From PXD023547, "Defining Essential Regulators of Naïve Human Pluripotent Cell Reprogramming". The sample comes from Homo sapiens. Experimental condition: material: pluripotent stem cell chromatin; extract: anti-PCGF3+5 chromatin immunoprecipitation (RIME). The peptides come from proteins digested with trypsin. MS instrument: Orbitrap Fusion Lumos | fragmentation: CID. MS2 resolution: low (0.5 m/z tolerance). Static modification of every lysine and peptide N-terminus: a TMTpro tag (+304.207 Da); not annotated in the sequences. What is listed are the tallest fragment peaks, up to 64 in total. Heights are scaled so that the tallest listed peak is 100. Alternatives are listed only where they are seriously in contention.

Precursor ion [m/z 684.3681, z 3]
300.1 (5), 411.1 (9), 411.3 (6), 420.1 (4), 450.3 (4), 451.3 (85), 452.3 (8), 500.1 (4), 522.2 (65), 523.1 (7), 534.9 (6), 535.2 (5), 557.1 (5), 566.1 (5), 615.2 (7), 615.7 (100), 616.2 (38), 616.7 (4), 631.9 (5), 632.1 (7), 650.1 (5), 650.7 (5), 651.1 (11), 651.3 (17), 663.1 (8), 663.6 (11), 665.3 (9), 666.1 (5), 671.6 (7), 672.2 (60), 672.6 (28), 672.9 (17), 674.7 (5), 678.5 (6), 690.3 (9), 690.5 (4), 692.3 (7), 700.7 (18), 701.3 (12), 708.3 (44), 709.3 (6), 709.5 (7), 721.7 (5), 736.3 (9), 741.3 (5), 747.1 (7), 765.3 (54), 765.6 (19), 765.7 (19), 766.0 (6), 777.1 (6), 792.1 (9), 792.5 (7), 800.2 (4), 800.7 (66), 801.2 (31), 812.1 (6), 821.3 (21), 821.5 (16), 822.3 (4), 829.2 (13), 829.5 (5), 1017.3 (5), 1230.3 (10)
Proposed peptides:
1. DDPS[Dehydrated]QSTNVLGEAK [50%]
2. DDPSQS[Dehydrated]TNVLGEAK [20%]
3. DDPSQST[Dehydrated]NVLGEAK [10%]
The doubt is over which residue is modified.
Peak labels under the best match: 411.1 -> y5++; 420.1 -> b1; 451.3 -> y1; 452.3 -> y1 isotope; 500.1 -> b7-H2O++; 522.2 -> y2; 523.1 -> y2 isotope; 534.9 -> b2; 557.1 -> b8-H2O++; 615.7 -> b9++; 632.1 -> b3; 651.3 -> y3; 663.1 -> b10-H2O++; 672.2 -> b10++; 690.3 -> y4-H2O; 700.7 -> b11++; 708.3 -> y4; 709.3 -> y4 isotope; 765.3 -> b12++; 800.7 -> b13++; 812.1 -> b5-NH3; 821.3 -> y5; 829.2 -> b5; 1017.3 -> b7; 1230.3 -> b9